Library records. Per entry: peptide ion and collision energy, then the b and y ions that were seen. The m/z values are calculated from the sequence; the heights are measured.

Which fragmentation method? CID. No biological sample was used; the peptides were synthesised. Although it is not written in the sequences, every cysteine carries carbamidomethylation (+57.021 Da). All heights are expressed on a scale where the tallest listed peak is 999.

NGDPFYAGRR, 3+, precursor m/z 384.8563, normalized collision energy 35
166.114 : 4 = y2²⁺
172.072 : 90 = b2
175.119 : 45 = y1
194.624 : 14 = y3²⁺
230.143 : 71 = y4²⁺
287.099 : 90 = b3
311.675 : 43 = y5²⁺
331.220 : 7 = y2
384.151 : 1 = b4
385.209 : 4 = y6²⁺
388.242 : 3 = y3
433.735 : 999 = y7²⁺
459.279 : 39 = y4
489.725 : 23 = b9²⁺
491.249 : 326 = y8²⁺
519.759 : 423 = y9²⁺
531.220 : 1 = b5
622.342 : 53 = y5
694.283 : 2 = b6
765.320 : 1 = b7

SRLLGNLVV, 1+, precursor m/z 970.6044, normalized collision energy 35
330.239 : 1 = y3
357.224 : 57 = b3
444.282 : 1 = y4
470.309 : 62 = b4
501.303 : 4 = y5
527.330 : 76 = b5
614.387 : 21 = y6
641.373 : 315 = b6
727.471 : 91 = y7
754.457 : 450 = b7
853.525 : 999 = b8
883.572 : 56 = y8

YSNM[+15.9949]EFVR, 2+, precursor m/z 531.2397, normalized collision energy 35
175.119 : 376 = y1
251.103 : 292 = b2
274.187 : 206 = y2
349.171 : 422 = y5²⁺
365.146 : 129 = b3
406.192 : 672 = y6²⁺
421.256 : 355 = y3
449.708 : 333 = y7²⁺
512.181 : 210 = b4
550.298 : 410 = y4
641.224 : 127 = b5
697.334 : 416 = y5
788.292 : 115 = b6
811.377 : 999 = y6
887.360 : 250 = b7
898.409 : 503 = y7

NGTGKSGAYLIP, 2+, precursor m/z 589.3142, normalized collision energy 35
172.072 : 2 = b2
229.155 : 31 = y2
273.119 : 4 = b3
273.138 : 4 = b6²⁺
330.141 : 21 = b4
337.167 : 1 = b8²⁺
342.239 : 6 = y3
453.258 : 6 = y9²⁺
458.236 : 38 = b5
475.241 : 171 = b10²⁺
503.782 : 23 = y10²⁺
505.302 : 15 = y4
531.783 : 999 = b11²⁺
532.293 : 268 = y11²⁺
545.268 : 39 = b6
576.339 : 8 = y5
602.289 : 4 = b7
633.361 : 4 = y6
673.326 : 10 = b8
720.393 : 11 = y7
836.390 : 14 = b9
848.488 : 7 = y8
905.509 : 11 = y9
949.474 : 136 = b10
1006.557 : 20 = y10
1062.558 : 287 = b11
1063.578 : 114 = y11

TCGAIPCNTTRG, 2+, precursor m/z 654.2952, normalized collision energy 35
232.140 : 4 = y2
262.086 : 29 = b2
319.107 : 19 = b3
333.188 : 6 = y3
390.144 : 102 = b4
403.185 : 10 = y7²⁺
434.236 : 10 = y4
495.245 : 1 = y9²⁺
503.228 : 265 = b5
523.756 : 3 = y10²⁺
548.279 : 8 = y5
600.281 : 12 = b6
603.771 : 12 = y11²⁺
616.779 : 58 = b11²⁺
708.309 : 8 = y6
760.312 : 6 = b7
805.362 : 999 = y7
874.355 : 5 = b8
918.446 : 77 = y8
975.402 : 5 = b9
989.483 : 11 = y9
1046.505 : 92 = y10
1076.450 : 4 = b10
1206.535 : 1 = y11

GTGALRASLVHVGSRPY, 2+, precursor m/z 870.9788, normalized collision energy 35
279.134 : 54 = y2
287.135 : 12 = b4
400.219 : 37 = b5
414.240 : 2 = b9²⁺
435.235 : 17 = y3
514.288 : 23 = y9²⁺
522.267 : 40 = y4
532.304 : 171 = b11²⁺
556.320 : 114 = b6
579.289 : 189 = y5
581.838 : 137 = b12²⁺
593.322 : 35 = y11²⁺
610.349 : 122 = b13²⁺
627.357 : 31 = b7
653.865 : 54 = b14²⁺
671.373 : 37 = y12²⁺
678.357 : 152 = y6
714.389 : 150 = b8
727.915 : 38 = y13²⁺
731.916 : 999 = b15²⁺
763.434 : 52 = y14²⁺
780.442 : 256 = b16²⁺
791.944 : 113 = y15²⁺
815.416 : 342 = y7
827.473 : 120 = b9
842.468 : 34 = y16²⁺
914.484 : 191 = y8
926.542 : 360 = b10
1027.568 : 109 = y9
1063.601 : 239 = b11
1114.600 : 248 = y10
1162.669 : 167 = b12
1185.637 : 431 = y11
1219.691 : 69 = b13
1306.723 : 32 = b14
1341.739 : 6 = y12
1454.823 : 1 = y13
1462.824 : 9 = b15
1559.876 : 1 = b16

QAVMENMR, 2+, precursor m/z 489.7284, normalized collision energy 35
175.119 : 517 = y1
200.103 : 285 = b2
275.126 : 48 = y4²⁺
299.171 : 212 = b3
306.159 : 174 = y2
340.646 : 437 = y5²⁺
390.181 : 514 = y6²⁺
420.202 : 535 = y3
430.212 : 83 = b4
549.245 : 999 = y4
559.254 : 15 = b5
680.285 : 851 = y5
779.354 : 504 = y6
804.338 : 272 = b7
850.391 : 30 = y7

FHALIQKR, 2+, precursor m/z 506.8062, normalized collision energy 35
175.119 : 59 = y1
235.132 : 1 = b4²⁺
272.682 : 2 = y4²⁺
285.135 : 596 = b2
303.214 : 18 = y2
329.224 : 1 = y5²⁺
356.172 : 206 = b3
364.742 : 11 = y6²⁺
419.750 : 2 = b7²⁺
431.272 : 88 = y3
433.272 : 323 = y7²⁺
469.256 : 78 = b4
544.357 : 154 = y4
582.340 : 59 = b5
657.441 : 282 = y5
710.398 : 34 = b6
728.478 : 999 = y6
838.493 : 49 = b7
865.537 : 6 = y7

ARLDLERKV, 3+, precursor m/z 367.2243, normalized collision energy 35
118.086 : 22 = y1
171.118 : 1 = b3²⁺
201.645 : 118 = y3²⁺
228.146 : 45 = b2
228.632 : 45 = b4²⁺
246.181 : 19 = y2
266.166 : 12 = y4²⁺
285.174 : 21 = b5²⁺
322.708 : 999 = y5²⁺
341.230 : 19 = b3
349.695 : 15 = b6²⁺
380.222 : 4 = y6²⁺
402.282 : 75 = y3
427.746 : 62 = b7²⁺
436.764 : 148 = y7²⁺
456.257 : 856 = b4
491.793 : 260 = b8²⁺
514.814 : 8 = y8²⁺
531.325 : 93 = y4
569.341 : 41 = b5
644.409 : 9 = y5
698.383 : 60 = b6
759.436 : 4 = y6
854.484 : 1 = b7
872.520 : 1 = y7

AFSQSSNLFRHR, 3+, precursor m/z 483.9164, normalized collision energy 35
175.119 : 14 = y1
219.113 : 107 = b2
306.145 : 18 = b3
308.177 : 6 = y4²⁺
312.178 : 6 = y2
364.719 : 6 = y5²⁺
434.203 : 19 = b4
465.257 : 170 = y7²⁺
468.279 : 9 = y3
508.773 : 83 = y8²⁺
521.235 : 9 = b5
572.802 : 115 = y9²⁺
608.267 : 27 = b6
615.347 : 8 = y4
616.318 : 999 = y10²⁺
638.315 : 22 = b11²⁺
689.852 : 13 = y11²⁺
722.310 : 2 = b7
728.431 : 1 = y5
835.394 : 2 = b8
842.474 : 2 = y6
982.463 : 1 = b9
1138.564 : 1 = b10

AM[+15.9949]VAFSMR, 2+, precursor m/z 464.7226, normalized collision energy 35
175.119 : 40 = y1
219.080 : 384 = b2
270.634 : 11 = y4²⁺
306.152 : 41 = y5²⁺
306.159 : 41 = y2
318.148 : 333 = b3
355.686 : 10 = y6²⁺
389.185 : 191 = b4
393.191 : 186 = y3
429.204 : 92 = y7²⁺
536.254 : 95 = b5
540.260 : 439 = y4
611.297 : 802 = y5
623.286 : 20 = b6
710.365 : 999 = y6
754.326 : 23 = b7
857.401 : 3 = y7